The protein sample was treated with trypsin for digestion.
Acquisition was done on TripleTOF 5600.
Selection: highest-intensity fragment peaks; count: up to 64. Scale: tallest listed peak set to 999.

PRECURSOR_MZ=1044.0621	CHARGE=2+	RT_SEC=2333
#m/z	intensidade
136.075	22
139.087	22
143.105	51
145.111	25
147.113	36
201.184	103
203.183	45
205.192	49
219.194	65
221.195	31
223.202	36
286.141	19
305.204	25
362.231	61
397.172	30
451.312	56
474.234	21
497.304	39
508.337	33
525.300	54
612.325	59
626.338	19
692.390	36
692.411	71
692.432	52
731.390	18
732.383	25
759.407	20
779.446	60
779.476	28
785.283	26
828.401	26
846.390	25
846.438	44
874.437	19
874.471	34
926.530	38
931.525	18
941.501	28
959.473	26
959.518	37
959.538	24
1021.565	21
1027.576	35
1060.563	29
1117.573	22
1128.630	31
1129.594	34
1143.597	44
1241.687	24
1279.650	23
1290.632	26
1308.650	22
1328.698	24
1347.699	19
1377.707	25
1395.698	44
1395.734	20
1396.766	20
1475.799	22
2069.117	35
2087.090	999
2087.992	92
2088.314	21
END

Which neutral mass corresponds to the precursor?
2086.110 Da, from (m/z − 1.00728) × 2.

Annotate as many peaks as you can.
| m/z | ion |
|---|---|
| 136.075 | Y immonium |
| 362.231 | b1 |
| 451.312 | y1 |
| 497.304 | a2 |
| 508.337 | y2 |
| 525.300 | b2 |
| 612.325 | b3 |
| 692.432 | y4 |
| 759.407 | b4 |
| 779.446 | y5 |
| 846.438 | b5 |
| 926.530 | y6 |
| 931.525 | a6 |
| 941.501 | b6-H2O |
| 959.518 | b6 |
| 1027.576 | y7 |
| 1060.563 | b7 |
| 1128.630 | y8 |
| 1143.597 | b8-H2O |
| 1241.687 | y9 |
| 1377.707 | b10-H2O |
| 1395.698 | b10 |
| 1475.799 | y11 |

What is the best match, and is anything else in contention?
[iTRAQ8plex]-GYSFSLTTFSPSGK[iTRAQ8plex] - 99%

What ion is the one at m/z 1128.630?
The signal at m/z 1128.630 is annotated y8: the last 8 residues (TTFSPSGK), charge 1+.

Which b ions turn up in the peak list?
b1, b2, b3, b4, b5, b6, b7 and b10.